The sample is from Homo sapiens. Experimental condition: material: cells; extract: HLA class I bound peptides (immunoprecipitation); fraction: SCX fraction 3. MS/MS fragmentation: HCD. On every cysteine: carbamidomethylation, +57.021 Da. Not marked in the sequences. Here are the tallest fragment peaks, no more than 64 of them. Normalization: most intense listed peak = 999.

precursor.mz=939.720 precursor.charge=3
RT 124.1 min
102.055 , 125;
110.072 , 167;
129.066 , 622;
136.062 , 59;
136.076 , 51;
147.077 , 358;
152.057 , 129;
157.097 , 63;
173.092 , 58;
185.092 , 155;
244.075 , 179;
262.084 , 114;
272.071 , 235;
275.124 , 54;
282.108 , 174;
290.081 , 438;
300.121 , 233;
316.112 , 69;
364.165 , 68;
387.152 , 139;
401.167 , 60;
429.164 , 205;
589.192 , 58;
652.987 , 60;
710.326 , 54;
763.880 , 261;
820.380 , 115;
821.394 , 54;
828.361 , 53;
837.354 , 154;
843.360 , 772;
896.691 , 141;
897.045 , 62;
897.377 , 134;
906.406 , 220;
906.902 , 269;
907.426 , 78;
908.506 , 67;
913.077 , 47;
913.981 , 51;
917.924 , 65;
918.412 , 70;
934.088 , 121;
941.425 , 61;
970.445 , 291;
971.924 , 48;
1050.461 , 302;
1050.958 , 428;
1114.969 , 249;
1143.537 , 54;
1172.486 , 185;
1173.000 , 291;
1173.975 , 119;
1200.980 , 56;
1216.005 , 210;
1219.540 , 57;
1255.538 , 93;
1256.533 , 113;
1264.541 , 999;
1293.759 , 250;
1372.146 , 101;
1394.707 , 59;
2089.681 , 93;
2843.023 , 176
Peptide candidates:
1. ECPSDECGAGVFMASHFDRHYCGK (confidence 0.90)
Elemental formula: C117H169N35O39S4 | Monoisotopic mass: 2816.1200 Da | Cleavages seen: 11 of 23 | Source protein: Ubiquitin-ribosomal protein eS31 fusion protein (RPS27A, P62979) | Residues: 120-143 | Neutral mass: 2816.138 Da | Order taken from the database: E1-C2, G8-A9, G10-V11, F12-S15, H16-D18, R19-Y21, C22-K24
Peak annotations:
102.055 , 125 [a1+];
110.072 , 167 [immonium H];
129.066 , 622 [unknown];
136.062 , 59 [unknown];
136.076 , 51 [immonium Y];
147.077 , 358 [unknown];
152.057 , 129 [unknown];
157.097 , 63 [unknown];
173.092 , 58 [unknown];
185.092 , 155 [unknown];
244.075 , 179 [unknown];
262.084 , 114 [a2+];
272.071 , 235 [b2-H2O+];
275.124 , 54 [unknown];
282.108 , 174 [int PSD-H2O];
290.081 , 438 [b2+];
300.121 , 233 [int PSD];
316.112 , 69 [unknown];
364.165 , 68 [y3+];
387.152 , 139 [unknown];
401.167 , 60 [unknown];
429.164 , 205 [int PSDE];
589.192 , 58 [b5+];
652.987 , 60 [unknown];
710.326 , 54 [unknown];
763.880 , 261 [unknown];
820.380 , 115 [y6+];
821.394 , 54 [unknown];
828.361 , 53 [y13++];
837.354 , 154 [unknown];
843.360 , 772 [y22+++];
896.691 , 141 [unknown];
897.045 , 62 [unknown];
897.377 , 134 [unknown];
906.406 , 220 [y15++];
906.902 , 269 [y15++ isotope];
907.426 , 78 [unknown];
908.506 , 67 [unknown];
913.077 , 47 [unknown];
913.981 , 51 [unknown];
917.924 , 65 [unknown];
918.412 , 70 [unknown];
934.088 , 121 [unknown];
941.425 , 61 [unknown];
970.445 , 291 [y17++];
971.924 , 48 [unknown];
1050.461 , 302 [y18++];
1050.958 , 428 [y18++ isotope];
1114.969 , 249 [y19++];
1143.537 , 54 [unknown];
1172.486 , 185 [y20++];
1173.000 , 291 [unknown];
1173.975 , 119 [unknown];
1200.980 , 56 [unknown];
1216.005 , 210 [y21++];
1219.540 , 57 [y9+];
1255.538 , 93 [y22-H2O++];
1256.533 , 113 [unknown];
1264.541 , 999 [y22++];
1293.759 , 250 [unknown];
1372.146 , 101 [unknown];
1394.707 , 59 [unknown];
2089.681 , 93 [unknown];
2843.023 , 176 [unknown]